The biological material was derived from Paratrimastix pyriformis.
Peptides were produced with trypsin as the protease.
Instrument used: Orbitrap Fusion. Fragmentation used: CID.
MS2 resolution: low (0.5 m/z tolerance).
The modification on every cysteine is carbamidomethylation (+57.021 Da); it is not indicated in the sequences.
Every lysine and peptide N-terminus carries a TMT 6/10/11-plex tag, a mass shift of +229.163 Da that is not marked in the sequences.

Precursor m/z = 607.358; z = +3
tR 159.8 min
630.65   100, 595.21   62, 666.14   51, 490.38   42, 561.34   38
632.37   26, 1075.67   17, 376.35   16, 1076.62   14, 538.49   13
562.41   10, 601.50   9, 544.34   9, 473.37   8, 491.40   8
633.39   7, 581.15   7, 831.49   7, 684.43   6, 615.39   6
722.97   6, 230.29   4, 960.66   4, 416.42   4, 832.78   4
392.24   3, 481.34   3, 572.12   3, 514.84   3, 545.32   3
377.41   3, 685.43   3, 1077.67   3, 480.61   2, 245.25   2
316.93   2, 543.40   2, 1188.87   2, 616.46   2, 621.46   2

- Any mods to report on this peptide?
  No, nothing to report.

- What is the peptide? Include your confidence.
  #1 VIELFEDIAANK: 99%

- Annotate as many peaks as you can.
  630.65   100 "b9++", 595.21   62 "b8++", 666.14   51 "b10++", 490.38   42 "y2", 561.34   38 "y3"
632.37   26 "y4", 1075.67   17 "b7", 376.35   16 "y1", 1076.62   14 "b7 iso1", 538.49   13 "b7++"
562.41   10 "y3 iso1", 601.50   9 "p-H2O+++", 544.34   9 "y3-NH3", 473.37   8 "y2-NH3", 491.40   8 "y2 iso1"
633.39   7 "y4 iso1", 581.15   7 "n/a", 831.49   7 "b5", 684.43   6 "b4", 615.39   6 "y4-NH3"
722.97   6 "b11++", 230.29   4 "n/a", 960.66   4 "b6", 416.42   4 "n/a", 832.78   4 "n/a"
392.24   3 "n/a", 481.34   3 "n/a", 572.12   3 "n/a", 514.84   3 "n/a", 545.32   3 "y3-NH3 iso1"
377.41   3 "y1 iso1", 685.43   3 "b4 iso1", 1077.67   3 "n/a", 480.61   2 "n/a", 245.25   2 "n/a"
316.93   2 "y4++", 543.40   2 "n/a", 1188.87   2 "n/a", 616.46   2 "y4-NH3 iso1", 621.46   2 "n/a"

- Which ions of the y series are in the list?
  y1, y2, y3 and y4.